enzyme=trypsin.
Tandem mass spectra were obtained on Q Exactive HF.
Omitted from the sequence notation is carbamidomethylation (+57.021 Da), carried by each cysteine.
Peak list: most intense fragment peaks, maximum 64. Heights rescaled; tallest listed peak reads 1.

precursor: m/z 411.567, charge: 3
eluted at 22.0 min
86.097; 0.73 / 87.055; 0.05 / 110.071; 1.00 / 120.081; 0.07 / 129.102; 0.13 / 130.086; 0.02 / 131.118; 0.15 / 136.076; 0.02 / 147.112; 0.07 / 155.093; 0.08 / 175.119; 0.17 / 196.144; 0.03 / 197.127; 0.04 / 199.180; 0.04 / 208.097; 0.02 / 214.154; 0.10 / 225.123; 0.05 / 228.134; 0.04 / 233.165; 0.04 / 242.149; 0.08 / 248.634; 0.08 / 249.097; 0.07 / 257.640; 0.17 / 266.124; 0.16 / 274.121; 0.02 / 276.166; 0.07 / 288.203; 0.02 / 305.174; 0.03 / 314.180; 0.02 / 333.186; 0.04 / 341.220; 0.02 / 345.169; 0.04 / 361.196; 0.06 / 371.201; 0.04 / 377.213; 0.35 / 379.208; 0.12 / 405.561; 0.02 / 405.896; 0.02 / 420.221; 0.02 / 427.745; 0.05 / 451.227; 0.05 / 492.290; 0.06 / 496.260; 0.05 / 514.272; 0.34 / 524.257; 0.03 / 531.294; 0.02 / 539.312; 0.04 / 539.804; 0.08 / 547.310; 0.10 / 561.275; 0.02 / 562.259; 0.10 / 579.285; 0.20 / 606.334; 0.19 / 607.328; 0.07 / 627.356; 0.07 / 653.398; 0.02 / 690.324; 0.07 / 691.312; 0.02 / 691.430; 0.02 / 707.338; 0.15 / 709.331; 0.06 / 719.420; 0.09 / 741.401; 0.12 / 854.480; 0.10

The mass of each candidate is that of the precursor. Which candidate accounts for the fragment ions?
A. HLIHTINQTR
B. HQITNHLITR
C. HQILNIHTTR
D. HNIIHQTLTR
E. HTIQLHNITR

The answer is C, HQILNIHTTR. Matched b and y ion counts: 2 for A, 6 for B, 16 for C, 2 for D and 2 for E.

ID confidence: near certain
Peak assignments:
86.097: Imm-L/I
87.055: Imm-N
110.071: Imm-H
175.119: y1
214.154: internal QI-CO
228.134: internal LN
242.149: internal QI
248.634: y4-H2O(2+)
249.097: b2-NH3
257.640: y4(2+)
266.124: b2
276.166: y2
305.174: y5-H2O(2+)
314.180: y5(2+)
341.220: internal ILN
361.196: b3-H2O
371.201: y6(2+)
377.213: y3
379.208: b3
405.561: parent-H2O(3+)
405.896: parent-H2O(3+) isotope
427.745: y7(2+)
492.290: b4
496.260: y4-H2O
514.272: y4
539.312: y9-H2O(2+)
539.804: y9-NH3(2+)
606.334: b5
627.356: y5
719.420: b6
741.401: y6
854.480: y7